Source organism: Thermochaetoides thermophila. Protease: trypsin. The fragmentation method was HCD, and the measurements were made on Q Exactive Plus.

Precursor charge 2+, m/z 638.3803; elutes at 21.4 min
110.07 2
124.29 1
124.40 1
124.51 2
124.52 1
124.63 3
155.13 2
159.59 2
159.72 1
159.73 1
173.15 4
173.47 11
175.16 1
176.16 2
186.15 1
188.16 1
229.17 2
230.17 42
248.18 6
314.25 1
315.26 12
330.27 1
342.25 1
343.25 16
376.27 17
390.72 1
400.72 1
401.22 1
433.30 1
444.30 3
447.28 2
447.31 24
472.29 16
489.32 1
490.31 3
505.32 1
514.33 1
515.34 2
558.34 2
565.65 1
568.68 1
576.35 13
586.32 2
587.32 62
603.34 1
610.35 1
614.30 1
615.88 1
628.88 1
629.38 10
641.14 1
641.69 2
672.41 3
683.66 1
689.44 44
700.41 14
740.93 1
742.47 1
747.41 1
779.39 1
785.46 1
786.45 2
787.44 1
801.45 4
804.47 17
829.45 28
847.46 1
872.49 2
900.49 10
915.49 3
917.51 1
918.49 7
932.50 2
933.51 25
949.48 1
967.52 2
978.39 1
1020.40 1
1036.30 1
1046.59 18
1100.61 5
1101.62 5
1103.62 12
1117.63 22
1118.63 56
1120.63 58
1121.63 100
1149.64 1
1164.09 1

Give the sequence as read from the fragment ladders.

For precursor m/z 638.3803 and charge 2+: neutral mass 1274.746 Da.

y ladder, starting at 19.018 for water plus a proton, read from the C-terminus:
y1 376.27: +357.25 = K(+229.16)
y2 447.31: +71.04 = A
y3 576.35: +129.04 = E
y4 689.44: +113.09 = L/I
y5 804.47: +115.03 = D
y6 933.51: +129.04 = E
Intact peptide (MH+) less the final y ion: 342.24 = L/I with the terminal +229.16

b ladder (N-terminus first), start = proton (1.007):
b1 343.25: +342.24 = L/I with the terminal +229.16
b2 472.29: +129.04 = E
b3 587.32: +115.03 = D
b4 700.41: +113.09 = L/I
b5 829.45: +129.04 = E
b6 900.49: +71.04 = A
Remainder from the last b ion to MH+ minus water: 357.25 = K(+229.16)

The sequence assigned to this spectrum is [TMT6plex]-LEDLEAK[TMT6plex], and its computed mass is 1274.749 Da. Telling L from I takes more than these masses.

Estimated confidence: confident, 99%
Identified fragments: whole tag at 230.17, a1+ at 315.26, b1+ at 343.25, y1+ at 376.27, a2+ at 444.30, y2+ at 447.31, b2+ at 472.29, y3-H2O+ at 558.34, y3+ at 576.35, b3+ at 587.32, p-H2O++ at 629.38, y4-NH3+ at 672.41, y4+ at 689.44, b4+ at 700.41, y5-H2O+ at 786.45, y5-NH3+ at 787.44, a5+ at 801.45, y5+ at 804.47, b5+ at 829.45, a6+ at 872.49, b6+ at 900.49, y6-H2O+ at 915.49, y6+ at 933.51